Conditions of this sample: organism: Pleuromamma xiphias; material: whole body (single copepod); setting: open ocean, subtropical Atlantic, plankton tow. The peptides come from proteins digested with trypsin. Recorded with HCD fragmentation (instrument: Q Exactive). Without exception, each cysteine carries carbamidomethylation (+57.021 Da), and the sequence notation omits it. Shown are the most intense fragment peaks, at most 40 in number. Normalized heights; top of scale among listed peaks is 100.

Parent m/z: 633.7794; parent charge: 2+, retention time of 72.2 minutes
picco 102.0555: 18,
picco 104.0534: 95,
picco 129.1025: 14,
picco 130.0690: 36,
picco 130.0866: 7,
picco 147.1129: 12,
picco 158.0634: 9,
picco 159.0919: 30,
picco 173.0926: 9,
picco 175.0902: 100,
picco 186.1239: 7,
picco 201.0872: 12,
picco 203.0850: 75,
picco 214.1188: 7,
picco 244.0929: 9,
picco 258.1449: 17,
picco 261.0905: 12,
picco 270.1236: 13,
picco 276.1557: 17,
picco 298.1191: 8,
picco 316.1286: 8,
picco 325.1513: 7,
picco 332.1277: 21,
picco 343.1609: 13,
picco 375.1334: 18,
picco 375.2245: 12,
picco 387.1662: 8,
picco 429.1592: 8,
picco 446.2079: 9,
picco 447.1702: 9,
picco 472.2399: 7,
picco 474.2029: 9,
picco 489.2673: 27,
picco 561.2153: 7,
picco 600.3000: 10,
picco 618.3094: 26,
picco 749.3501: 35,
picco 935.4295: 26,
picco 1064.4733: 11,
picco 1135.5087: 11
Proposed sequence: MAEWMENVEK (confident)
PTMs: none; Elemental formula: C54H83N13O18S2; Mass error: +1.7 ppm; Measured neutral mass: 1265.544 Da
Peak annotations: {"147.1129": "y1", "276.1557": "y2", "375.2245": "y3", "489.2673": "y4", "618.3094": "y5", "749.3501": "y6", "935.4295": "y7", "1064.4733": "y8", "1135.5087": "y9", "203.0850": "b2", "332.1277": "b3", "129.1025": "y1-H2O", "130.0866": "y1-NH3", "258.1449": "y2-H2O", "472.2399": "y4-NH3", "600.3000": "y5-H2O", "175.0902": "a2", "173.0926": "AE-CO internal", "186.1239": "NV-CO internal", "201.0872": "AE internal", "214.1188": "NV internal", "244.0929": "EN internal", "261.0905": "ME internal", "298.1191": "EW-H2O internal", "316.1286": "EW internal", "325.1513": "ENV-H2O internal", "343.1609": "ENV internal", "375.1334": "MEN internal", "387.1662": "AEW internal", "429.1592": "EWM-H2O internal", "447.1702": "EWM internal", "474.2029": "MENV internal", "561.2153": "WMEN internal", "102.0555": "immonium E", "104.0534": "immonium M", "159.0919": "immonium W"}